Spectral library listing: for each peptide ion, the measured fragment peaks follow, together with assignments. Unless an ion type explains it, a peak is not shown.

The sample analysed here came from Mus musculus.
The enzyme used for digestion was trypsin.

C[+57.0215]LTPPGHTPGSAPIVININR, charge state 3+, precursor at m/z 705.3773
110.072 16 immonium H
133.043 12 a1
171.113 13 internal TP-CO
175.119 36 y1
183.149 22 internal PI-CO
199.107 7 internal TP
211.144 17 internal PI
215.139 7 internal LT
246.127 100 a2
274.122 46 b2
310.212 8 internal PIV
375.169 50 b3
389.194 7 internal PPGH
469.792 15 y8++
490.241 14 internal PPGHT
516.289 19 y4
629.372 33 y5
728.441 50 y6
841.528 14 y7
870.481 85 y17++
911.999 9 y18-H2O++
921.005 10 y18++
938.577 51 y8
1176.540 9 b12
1250.720 45 y12
1351.767 7 y13
How sure: 0.99